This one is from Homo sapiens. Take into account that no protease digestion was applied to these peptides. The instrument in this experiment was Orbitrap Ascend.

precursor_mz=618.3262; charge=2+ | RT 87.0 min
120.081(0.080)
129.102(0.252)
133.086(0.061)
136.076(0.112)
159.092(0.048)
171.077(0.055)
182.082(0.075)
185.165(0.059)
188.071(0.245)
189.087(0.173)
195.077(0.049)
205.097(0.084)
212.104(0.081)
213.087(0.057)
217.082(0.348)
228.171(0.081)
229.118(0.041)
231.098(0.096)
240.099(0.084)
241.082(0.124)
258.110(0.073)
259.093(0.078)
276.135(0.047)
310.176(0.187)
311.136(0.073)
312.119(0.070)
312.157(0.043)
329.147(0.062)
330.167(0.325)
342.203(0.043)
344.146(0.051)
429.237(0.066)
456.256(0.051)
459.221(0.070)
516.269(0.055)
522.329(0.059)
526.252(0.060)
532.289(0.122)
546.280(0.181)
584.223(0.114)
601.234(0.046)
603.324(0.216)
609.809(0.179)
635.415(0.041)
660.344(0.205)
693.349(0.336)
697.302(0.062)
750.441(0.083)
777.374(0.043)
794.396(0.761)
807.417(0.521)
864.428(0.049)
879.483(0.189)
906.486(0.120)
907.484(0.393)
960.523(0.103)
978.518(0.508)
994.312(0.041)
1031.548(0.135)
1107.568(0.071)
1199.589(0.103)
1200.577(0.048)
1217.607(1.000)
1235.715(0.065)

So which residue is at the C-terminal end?
Tryptophan [W].

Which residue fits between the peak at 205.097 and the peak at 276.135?
That is a gap of 71.038, so it matches alanine (A) (residue mass 71.037).

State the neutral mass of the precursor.
Mass (neutral) 1234.638 Da, computed as (m/z − 1.00728) × 2.

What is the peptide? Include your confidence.
SELVFGAKQAW (0.99)

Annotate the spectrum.
y1+: 205.10
y2+: 276.14
y4+: 532.29
y5+: 603.32
y6+: 660.34
y7+: 807.42
y8+: 906.49
b2+: 217.08
b3+: 330.17
b4+: 429.24
b9+: 960.52
b10+: 1031.55
b3-H2O+: 312.16
a2+: 189.09
precursor-NH3++: 609.81
internal-ELV: 342.20
F immonium: 120.08
W immonium: 159.09
Likely co-fragmented peptide: QEALTFARNW [z=2] - b2+ 258.11, b3+ 329.15, y4+ 546.28, y5+ 693.35, y6+ 794.40, y7+ 907.48, y8+ 978.52